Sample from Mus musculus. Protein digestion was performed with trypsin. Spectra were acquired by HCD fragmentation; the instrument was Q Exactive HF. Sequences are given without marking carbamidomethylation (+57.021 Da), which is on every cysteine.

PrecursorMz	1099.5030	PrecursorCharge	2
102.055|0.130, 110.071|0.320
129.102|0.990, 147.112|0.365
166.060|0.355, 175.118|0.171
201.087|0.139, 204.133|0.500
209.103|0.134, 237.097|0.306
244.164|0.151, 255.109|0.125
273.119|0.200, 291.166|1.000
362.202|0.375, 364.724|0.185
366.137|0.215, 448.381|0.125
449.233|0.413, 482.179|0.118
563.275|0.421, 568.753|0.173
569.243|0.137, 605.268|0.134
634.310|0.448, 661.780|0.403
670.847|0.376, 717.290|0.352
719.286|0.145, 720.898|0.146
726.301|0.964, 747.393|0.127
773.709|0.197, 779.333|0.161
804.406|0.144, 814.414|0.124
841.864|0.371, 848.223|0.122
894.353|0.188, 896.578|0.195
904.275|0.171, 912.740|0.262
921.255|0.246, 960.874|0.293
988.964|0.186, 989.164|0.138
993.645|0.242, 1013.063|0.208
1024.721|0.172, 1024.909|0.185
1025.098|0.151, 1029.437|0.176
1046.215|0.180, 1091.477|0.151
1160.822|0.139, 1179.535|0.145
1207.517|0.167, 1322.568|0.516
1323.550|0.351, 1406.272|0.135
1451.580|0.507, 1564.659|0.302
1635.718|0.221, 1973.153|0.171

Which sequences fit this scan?
1. [+27.9949]-HAEQERDELADEIANSASGK 0.85

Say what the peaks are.
  291.166 y3
  129.102 y1-18
  726.301 b12^2
  1322.568 b11
  1451.580 b12
  204.133 y2
  634.310 y7
  563.275 y6
  449.233 y5
  661.780 b11^2
  362.202 y4
  147.112 y1
  166.060 b1
  717.290 b12-18^2
  110.071 H immonium
  237.097 b2
  1564.659 b13
  1635.718 b14
  366.137 b3
  273.119 int(ANS)
  894.353 b7
  1207.517 b10
  779.333 b6
  1179.535 a10
  201.087 int(AE)
  209.103 a2
  102.055 E immonium
  747.393 y8
  255.109 int(ANS-18)